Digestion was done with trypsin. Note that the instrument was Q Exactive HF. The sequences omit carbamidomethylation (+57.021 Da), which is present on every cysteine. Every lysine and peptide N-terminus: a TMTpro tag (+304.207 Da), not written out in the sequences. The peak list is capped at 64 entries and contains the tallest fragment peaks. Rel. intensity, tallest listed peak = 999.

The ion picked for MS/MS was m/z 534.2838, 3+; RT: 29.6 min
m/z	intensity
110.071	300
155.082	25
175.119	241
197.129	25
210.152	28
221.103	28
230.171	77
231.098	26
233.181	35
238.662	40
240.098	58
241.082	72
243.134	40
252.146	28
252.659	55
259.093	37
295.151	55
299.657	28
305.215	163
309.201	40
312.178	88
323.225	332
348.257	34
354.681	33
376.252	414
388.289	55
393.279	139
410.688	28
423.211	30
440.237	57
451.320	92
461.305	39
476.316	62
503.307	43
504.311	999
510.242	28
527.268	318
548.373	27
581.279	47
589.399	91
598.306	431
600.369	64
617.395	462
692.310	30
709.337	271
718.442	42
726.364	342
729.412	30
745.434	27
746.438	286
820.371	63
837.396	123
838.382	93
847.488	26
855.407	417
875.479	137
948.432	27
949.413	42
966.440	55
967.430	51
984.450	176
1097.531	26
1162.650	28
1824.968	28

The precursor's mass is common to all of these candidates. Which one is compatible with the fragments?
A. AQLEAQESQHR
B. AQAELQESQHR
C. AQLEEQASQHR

C fits best. Matched b and y ions stand at 11 for A, 7 for B and 15 for C.

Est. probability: 99%
Matched peaks: 110.071 -> imm H | 175.119 -> y1 | 231.098 -> internal EE-CO | 241.082 -> internal EE-H2O | 243.134 -> internal LE | 259.093 -> internal EE | 295.151 -> y2-NH3 | 299.657 -> y5(2+) | 305.215 -> tag ion | 312.178 -> y2 | 348.257 -> a1 | 354.681 -> y6-H2O(2+) | 376.252 -> b1 | 423.211 -> y3-NH3 | 440.237 -> y3 | 476.316 -> a2 | 504.311 -> b2 | 510.242 -> y4-NH3 | 527.268 -> y4 | 581.279 -> y5-NH3 | 589.399 -> a3 | 598.306 -> y5 | 600.369 -> b3-NH3 | 617.395 -> b3 | 709.337 -> y6-NH3 | 718.442 -> a4 | 726.364 -> y6 | 729.412 -> b4-NH3 | 746.438 -> b4 | 837.396 -> y7-H2O | 838.382 -> y7-NH3 | 847.488 -> a5 | 855.407 -> y7 | 875.479 -> b5 | 966.440 -> y8-H2O | 967.430 -> y8-NH3 | 984.450 -> y8 | 1097.531 -> y9